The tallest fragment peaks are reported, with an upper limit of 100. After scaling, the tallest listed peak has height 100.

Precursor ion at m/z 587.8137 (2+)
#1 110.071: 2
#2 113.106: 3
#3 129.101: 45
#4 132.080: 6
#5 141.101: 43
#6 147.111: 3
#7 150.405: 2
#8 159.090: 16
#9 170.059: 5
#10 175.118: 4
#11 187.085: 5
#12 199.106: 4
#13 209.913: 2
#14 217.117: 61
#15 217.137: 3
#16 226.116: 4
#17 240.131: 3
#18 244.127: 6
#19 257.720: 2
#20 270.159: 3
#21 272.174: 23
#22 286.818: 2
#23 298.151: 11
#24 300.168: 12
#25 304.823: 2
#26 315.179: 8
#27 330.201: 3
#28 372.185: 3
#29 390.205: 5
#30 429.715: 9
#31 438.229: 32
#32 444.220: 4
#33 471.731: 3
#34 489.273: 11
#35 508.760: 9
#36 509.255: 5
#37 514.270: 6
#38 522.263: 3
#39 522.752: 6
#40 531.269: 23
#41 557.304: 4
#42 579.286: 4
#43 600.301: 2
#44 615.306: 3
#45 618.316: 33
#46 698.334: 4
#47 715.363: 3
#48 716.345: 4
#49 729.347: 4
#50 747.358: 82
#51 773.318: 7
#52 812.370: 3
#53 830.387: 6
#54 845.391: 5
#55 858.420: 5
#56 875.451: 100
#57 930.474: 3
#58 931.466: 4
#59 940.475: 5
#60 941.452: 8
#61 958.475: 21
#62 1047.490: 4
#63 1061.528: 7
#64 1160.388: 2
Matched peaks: 175.12 [y1 +R] | 390.21 [y3 +NT] | 489.27 [y4 +V] | 618.32 [y5 +E] | 747.36 [y6 +E] | 875.45 [y7 +K] | 438.23 [y7 2+] | 1061.53 [y8 +W] | 531.27 [y8 2+] | 300.17 [b2 +IW] | 557.30 [b4 +KE] | 600.30 [y5-H2O] | 729.35 [y6-H2O] | 858.42 [y7-NH3] | 429.72 [y7-NH3 2+] | 522.26 [y8-H2O 2+] | 522.75 [y8-NH3 2+] | 272.17 [a2] | 315.18 [int. WK] | 444.22 [int. WKE] | 159.09 [Imm-W]
Candidate: IWKEEVNTR (secure)
Mods: none
Measured neutral mass: 1173.613 Da
Order taken from the database: N7-T8

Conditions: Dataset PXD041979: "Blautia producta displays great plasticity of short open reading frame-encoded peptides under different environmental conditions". Species of origin: Blautia producta ATCC 27340 = DSM 2950. These conditions combined YCFA or BHI medium, different pH values and supplements (yeast extract, short-chain fatty acids or LPS). Full proteomes and low-molecular-weight fractions (after acidic or basic depletion of large proteins) were analysed by bottom-up proteomics, and two conditions were also analysed by top-down proteomics. Sample details: strain: DSM 2950; genome: CP039126; material: cells; time: exponential phase; medium: YCFA; extract: low-molecular-weight fraction, basic depletion (ACN/TEAB). Proteolytic enzyme: trypsin. Peptides were fragmented with HCD.